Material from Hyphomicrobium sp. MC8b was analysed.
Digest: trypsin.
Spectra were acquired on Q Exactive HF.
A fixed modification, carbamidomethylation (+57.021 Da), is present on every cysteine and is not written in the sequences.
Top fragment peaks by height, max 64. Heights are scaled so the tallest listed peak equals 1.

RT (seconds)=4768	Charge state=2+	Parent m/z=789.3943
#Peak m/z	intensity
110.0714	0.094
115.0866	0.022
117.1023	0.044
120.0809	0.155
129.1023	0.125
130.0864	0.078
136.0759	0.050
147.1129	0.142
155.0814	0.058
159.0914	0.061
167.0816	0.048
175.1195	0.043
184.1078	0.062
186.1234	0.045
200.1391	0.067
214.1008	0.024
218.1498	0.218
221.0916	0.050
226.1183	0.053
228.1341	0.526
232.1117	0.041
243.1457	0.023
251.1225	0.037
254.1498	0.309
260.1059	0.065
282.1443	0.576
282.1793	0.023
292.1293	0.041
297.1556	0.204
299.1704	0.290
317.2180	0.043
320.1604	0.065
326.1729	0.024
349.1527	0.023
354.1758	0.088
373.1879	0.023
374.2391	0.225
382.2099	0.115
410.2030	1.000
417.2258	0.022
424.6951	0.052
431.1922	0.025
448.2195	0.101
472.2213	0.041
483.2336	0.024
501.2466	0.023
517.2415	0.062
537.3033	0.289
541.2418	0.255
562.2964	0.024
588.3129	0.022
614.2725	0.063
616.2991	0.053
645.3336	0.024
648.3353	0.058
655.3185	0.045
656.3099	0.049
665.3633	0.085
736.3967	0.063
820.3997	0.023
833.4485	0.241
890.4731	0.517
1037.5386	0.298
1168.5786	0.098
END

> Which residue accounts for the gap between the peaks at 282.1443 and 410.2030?
The spacing comes out at 128.0587. That corresponds to glutamine (Q), residue mass 128.0586.

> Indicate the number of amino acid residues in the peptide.
Length: 15 residues.

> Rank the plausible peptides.
(pyro)-QAVQMFGPAQYGVAK - 99%

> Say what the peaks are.
147.1129: y1
218.1498: y2
317.2180: y3
374.2391: y4
537.3033: y5
665.3633: y6
736.3967: y7
833.4485: y8
417.2258: y8(2+)
890.4731: y9
1037.5386: y10
1168.5786: y11
282.1443: b3
410.2030: b4
541.2418: b5
129.1023: y1-H2O
130.0864: y1-NH3
200.1391: y2-H2O
648.3353: y6-NH3
155.0814: a2
254.1498: a3
382.2099: a4
221.0916: int YG
226.1183: int GPA
228.1341: int VQ
232.1117: int QM-CO
260.1059: int QM
292.1293: int QY
297.1556: int PAQ
299.1704: int AVQ
320.1604: int YGV
349.1527: int QYG
354.1758: int GPAQ
373.1879: int FGPA
448.2195: int QYGV
517.2415: int PAQYG
120.0809: imm. F
136.0759: imm. Y

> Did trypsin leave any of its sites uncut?
Count: 0.

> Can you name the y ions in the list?
y1, y2, y3, y4, y5, y6, y7, y8, y9, y10 and y11.

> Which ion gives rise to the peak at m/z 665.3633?
For m/z 665.3633, the assignment is y6: the last 6 residues (QYGVAK), charge 1+.

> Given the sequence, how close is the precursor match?
From the calculated m/z, 789.3927, an error of +2.1 ppm follows.